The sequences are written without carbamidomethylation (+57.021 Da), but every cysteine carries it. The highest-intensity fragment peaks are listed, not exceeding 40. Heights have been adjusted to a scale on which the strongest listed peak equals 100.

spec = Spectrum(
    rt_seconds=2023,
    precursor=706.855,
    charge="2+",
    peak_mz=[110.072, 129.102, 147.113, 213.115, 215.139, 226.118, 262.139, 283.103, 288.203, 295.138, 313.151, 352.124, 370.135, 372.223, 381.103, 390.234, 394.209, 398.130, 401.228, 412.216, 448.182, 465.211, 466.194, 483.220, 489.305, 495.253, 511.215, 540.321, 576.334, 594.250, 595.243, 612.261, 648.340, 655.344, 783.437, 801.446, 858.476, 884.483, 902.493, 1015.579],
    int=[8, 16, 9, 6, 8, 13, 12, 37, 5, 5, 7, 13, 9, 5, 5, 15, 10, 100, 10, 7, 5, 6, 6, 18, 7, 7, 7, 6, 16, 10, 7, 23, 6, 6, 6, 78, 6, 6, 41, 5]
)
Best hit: (pyro)-QGNDITPQSVKDK
P(correct): 99%
Elemental formula: C59H97N17O23; Share of listed intensity explained: 84%; Source protein: Uncharacterized protein (DPMN_108715, A0A9D4K9F4); Protein's organism: Dreissena polymorpha; Order not shown by the fragments: Q1-N3, P7-Q8
Labelled peaks:
y1-H2O	129.10
y1	147.11
int. IT	215.14
int. PQ	226.12
y2	262.14
b3	283.10
int. PQS-H2O	295.14
int. PQS	313.15
a4	370.14
y3-H2O	372.22
b4-NH3	381.10
y3	390.23
b4	398.13
y7^2+	401.23
int. PQSV	412.22
a5	483.22
y4	489.31
b5	511.22
y5	576.33
b6-H2O	594.25
b6	612.26
int. PQSVKD	655.34
y7-H2O	783.44
y7	801.45
y8-H2O	884.48
y8	902.49
y9	1015.58

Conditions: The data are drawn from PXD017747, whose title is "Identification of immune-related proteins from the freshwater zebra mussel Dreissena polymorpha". Sample species: Dreissena polymorpha. Digestion of the proteins employed trypsin. Acquisition was done on Q Exactive HF.